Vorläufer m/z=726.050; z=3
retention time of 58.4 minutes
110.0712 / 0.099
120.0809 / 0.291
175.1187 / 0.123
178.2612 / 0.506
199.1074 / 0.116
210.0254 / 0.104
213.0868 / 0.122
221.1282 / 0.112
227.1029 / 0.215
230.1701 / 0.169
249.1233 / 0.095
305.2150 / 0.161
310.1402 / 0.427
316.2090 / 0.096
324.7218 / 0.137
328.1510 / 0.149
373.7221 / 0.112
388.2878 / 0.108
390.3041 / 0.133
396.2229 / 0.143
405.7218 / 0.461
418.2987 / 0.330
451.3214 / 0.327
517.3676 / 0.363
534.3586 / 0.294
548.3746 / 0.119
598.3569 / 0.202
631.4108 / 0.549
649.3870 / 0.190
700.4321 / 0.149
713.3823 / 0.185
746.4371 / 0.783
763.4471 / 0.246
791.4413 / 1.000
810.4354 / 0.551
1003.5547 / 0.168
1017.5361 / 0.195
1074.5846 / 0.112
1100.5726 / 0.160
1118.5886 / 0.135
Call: (tmtpro)-LVNC(cam)PETFTPDM(ox)K(tmtpro)
Chance of being right: 0.99
Bond coverage: 10 of 12
From protein: Pyruvate dehydrogenase phosphatase regulatory subunit, mitochondrial (Pdpr, Q7TSQ8)
Measured neutral mass: 2175.128 Da
Residues the ladder does not order: P5-E6, F8-T9
Identified fragments:
| m/z | ion |
|---|---|
| 451.3214 | y1 |
| 598.3569 | y2 |
| 713.3823 | y3 |
| 810.4354 | y4 |
| 405.7218 | y4++ |
| 418.2987 | b1 |
| 517.3676 | b2 |
| 631.4108 | b3 |
| 791.4413 | b4 |
| 1017.5361 | b6 |
| 1118.5886 | b7 |
| 534.3586 | y2-CH4SO |
| 649.3870 | y3-CH4SO |
| 746.4371 | y4-CH4SO |
| 373.7221 | y4-CH4SO++ |
| 1100.5726 | b7-H2O |
| 390.3041 | a1 |
| 763.4471 | a4 |
| 199.1074 | TP internal |
| 213.0868 | PD internal |
| 221.1282 | TF-CO internal |
| 227.1029 | PE internal |
| 249.1233 | TF internal |
| 310.1402 | PET-H2O internal |
| 328.1510 | PET internal |
| 120.0809 | imm(F) |
| 305.2150 | tag ion |

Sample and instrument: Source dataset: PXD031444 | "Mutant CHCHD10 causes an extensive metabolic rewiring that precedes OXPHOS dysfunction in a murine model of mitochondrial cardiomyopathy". The biological source of the sample is Mus musculus. Conditions of this sample: material: heart. The protease used was trypsin. The peptide ions were fragmented by HCD; the mass spectrometer was Orbitrap Fusion Lumos.